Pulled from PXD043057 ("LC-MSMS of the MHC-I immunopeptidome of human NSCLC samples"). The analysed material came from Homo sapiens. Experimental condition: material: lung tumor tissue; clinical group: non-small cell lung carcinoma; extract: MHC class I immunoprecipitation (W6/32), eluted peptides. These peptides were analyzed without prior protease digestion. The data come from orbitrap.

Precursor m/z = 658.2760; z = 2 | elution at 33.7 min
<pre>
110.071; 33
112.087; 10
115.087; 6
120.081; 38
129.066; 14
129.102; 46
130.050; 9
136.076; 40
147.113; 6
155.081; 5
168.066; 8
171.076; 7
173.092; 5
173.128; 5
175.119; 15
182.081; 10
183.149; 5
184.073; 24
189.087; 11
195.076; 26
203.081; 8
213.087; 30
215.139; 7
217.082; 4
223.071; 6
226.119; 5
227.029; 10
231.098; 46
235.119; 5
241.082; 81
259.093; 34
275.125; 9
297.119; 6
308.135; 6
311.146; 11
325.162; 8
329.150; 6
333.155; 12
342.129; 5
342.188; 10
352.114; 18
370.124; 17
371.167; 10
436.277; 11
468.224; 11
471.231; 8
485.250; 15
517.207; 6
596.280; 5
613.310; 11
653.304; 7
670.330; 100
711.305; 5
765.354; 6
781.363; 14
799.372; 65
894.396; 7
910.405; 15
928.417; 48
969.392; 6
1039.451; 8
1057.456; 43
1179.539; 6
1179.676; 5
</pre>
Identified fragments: 182.081 = y1 | 329.150 = y2 | 485.250 = y3 | 613.310 = y4 | 670.330 = y5 | 799.372 = y6 | 928.417 = y7 | 1057.456 = y8 | 259.093 = b2 | 468.224 = y3-NH3 | 596.280 = y4-NH3 | 653.304 = y5-NH3 | 781.363 = y6-H2O | 910.405 = y7-H2O | 1039.451 = y8-H2O | 241.082 = b2-H2O | 370.124 = b3-H2O | 969.392 = b8-H2O | 231.098 = a2 | 342.188 = int GQR | 471.231 = int EGQR | 112.087 = Imm-R-NH3 | 120.081 = Imm-F | 136.076 = Imm-Y
First choice: EEEEEGQRFY
How sure: very strong
Modifications: none
Calculated mass: 1314.5364 Da
Intensity explained: 60%
Bonds covered: 8 of 9
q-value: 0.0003
From protein: NSFL1 cofactor p47 (NSFL1C, Q9UNZ2)
Position in protein: 86-95